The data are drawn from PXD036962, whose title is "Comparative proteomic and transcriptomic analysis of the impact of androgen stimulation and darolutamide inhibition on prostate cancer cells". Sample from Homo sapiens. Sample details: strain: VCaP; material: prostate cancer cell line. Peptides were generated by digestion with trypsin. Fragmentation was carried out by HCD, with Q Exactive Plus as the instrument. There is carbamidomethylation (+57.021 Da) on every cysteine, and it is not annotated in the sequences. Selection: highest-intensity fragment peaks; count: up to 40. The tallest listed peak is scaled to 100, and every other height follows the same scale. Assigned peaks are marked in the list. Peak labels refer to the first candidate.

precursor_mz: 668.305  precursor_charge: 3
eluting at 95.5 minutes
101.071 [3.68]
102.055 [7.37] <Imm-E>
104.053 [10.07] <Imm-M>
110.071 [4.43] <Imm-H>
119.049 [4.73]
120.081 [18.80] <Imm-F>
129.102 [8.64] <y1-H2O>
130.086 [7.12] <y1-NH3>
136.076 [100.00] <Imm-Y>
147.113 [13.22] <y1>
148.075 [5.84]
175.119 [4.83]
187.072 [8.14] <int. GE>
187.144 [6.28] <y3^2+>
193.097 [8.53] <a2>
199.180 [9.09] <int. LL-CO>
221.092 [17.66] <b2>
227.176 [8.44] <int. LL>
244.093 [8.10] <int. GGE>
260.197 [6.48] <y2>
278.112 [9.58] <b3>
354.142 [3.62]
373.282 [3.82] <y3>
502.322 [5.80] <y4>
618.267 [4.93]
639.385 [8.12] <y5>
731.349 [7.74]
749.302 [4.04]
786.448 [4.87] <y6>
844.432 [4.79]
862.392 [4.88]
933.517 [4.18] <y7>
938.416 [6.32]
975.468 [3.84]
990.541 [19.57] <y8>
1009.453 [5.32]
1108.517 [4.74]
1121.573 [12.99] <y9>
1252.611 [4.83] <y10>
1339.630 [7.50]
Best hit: YGGEGAESMMGFFHELLK (99%)
Molecular formula: C90H131N21O27S2
Theoretical neutral mass: 2001.8965 Da
Matched intensity: 80%
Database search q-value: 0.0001
Source protein: 2-oxoadipate dehydrogenase complex component E1 (DHTKD1, Q96HY7)
Location: 190-207
Species: Homo sapiens
Observed mass: 2001.893 Da
Residues whose order the peaks leave open: Y1-G2, E4-S8